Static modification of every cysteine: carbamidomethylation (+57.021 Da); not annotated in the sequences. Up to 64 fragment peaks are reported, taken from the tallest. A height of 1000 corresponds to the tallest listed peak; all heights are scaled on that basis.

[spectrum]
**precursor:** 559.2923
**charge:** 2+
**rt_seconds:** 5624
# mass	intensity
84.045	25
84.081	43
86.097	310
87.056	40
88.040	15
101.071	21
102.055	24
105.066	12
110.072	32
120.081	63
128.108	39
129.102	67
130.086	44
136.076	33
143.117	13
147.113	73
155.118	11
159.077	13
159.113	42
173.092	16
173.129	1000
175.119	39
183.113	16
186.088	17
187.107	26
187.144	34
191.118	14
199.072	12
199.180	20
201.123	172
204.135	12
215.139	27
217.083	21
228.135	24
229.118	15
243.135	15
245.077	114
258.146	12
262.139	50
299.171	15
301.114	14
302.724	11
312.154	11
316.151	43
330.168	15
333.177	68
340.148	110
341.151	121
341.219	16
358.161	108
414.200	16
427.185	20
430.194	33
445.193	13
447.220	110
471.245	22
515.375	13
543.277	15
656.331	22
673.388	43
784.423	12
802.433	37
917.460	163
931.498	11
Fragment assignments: y_1 at 147.113, y_2 at 262.139, y_3 at 333.177, y_4 at 447.220, y_6 at 673.388, y_7 at 802.433, y_8 at 917.460, b_2 at 201.123, b_3 at 316.151, b_4 at 445.193, y_1-H2O at 129.102, y_1-NH3 at 130.086, y_4-NH3 at 430.194, y_5-NH3 at 543.277, y_7-H2O at 784.423, b_2-H2O at 183.113, b_4-H2O at 427.185, a_2 at 173.129, internal NA at 186.088, internal EL-CO at 215.139, internal DE-CO at 217.083, internal LN at 228.135, internal ID at 229.118, internal EL at 243.135, internal DE at 245.077, internal LNA at 299.171, internal NAD at 301.114, internal IDE-H2O at 340.148, internal LLN at 341.219, internal IDE at 358.161, internal LNAD at 414.200, internal IDEL at 471.245, imm E-H2O at 84.045, imm K-NH3 at 84.081, imm L/I at 86.097, imm N at 87.056, imm D at 88.040, imm E at 102.055
Possible peptides:
#1 SIDELLNADK 99%
Theoretical neutral mass: 1116.5663 Da | Precursor mass error: +3.4 ppm | Explained intensity: 82% | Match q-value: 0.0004 | Residues whose order the peaks leave open: S1-I2

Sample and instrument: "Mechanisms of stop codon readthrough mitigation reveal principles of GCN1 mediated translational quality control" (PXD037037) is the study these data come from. The study covers Caenorhabditis elegans and Homo sapiens. Digestion was done with trypsin. Mass spectrometer: Q Exactive HF. Fragmentation method: HCD.